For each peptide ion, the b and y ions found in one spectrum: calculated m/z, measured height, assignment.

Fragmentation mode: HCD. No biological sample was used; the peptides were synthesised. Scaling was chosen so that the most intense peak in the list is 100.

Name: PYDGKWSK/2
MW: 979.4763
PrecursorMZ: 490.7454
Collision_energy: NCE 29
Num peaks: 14
147.113 14 y1
234.145 8 y2
261.123 24 b2
360.687 1 y6^2+
376.150 12 b3
420.224 22 y3
442.219 10 y7^2+
548.319 3 y4
561.267 7 b5
605.341 29 y5
720.367 100 y6
747.346 5 b6
834.378 8 b7
883.431 92 y7

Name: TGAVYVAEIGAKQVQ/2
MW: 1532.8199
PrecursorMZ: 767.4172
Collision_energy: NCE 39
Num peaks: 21
147.076 5 y1
159.076 53 b2
230.114 100 b3
246.145 1 y2
329.182 23 b4
372.224 1 y7^2+
374.203 2 y3
492.245 11 b5
502.298 7 y4
591.314 3 b6
630.357 3 y6
662.351 1 b7
743.441 2 y7
791.393 1 b8
872.484 1 y8
904.477 1 b9
943.521 2 y9
961.499 1 b10
1042.589 1 y10
1205.652 1 y11
1288.690 1 b13

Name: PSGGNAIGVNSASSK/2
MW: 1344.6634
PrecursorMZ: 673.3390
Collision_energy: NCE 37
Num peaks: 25
147.113 29 y1
185.092 34 b2
234.145 38 y2
242.114 14 b3
299.135 20 b4
321.177 51 y3
392.214 21 y4
413.178 17 b5
479.246 33 y5
484.215 41 b6
524.275 5 y11^2+
593.289 50 y6
597.299 11 b7
654.321 5 b8
692.357 15 y7
749.379 100 y8
753.389 6 b9
862.463 38 y9
867.432 2 b10
933.500 16 y10
954.464 1 b11
1047.543 4 y11
1104.564 4 y12
1161.586 13 y13
1248.618 16 y14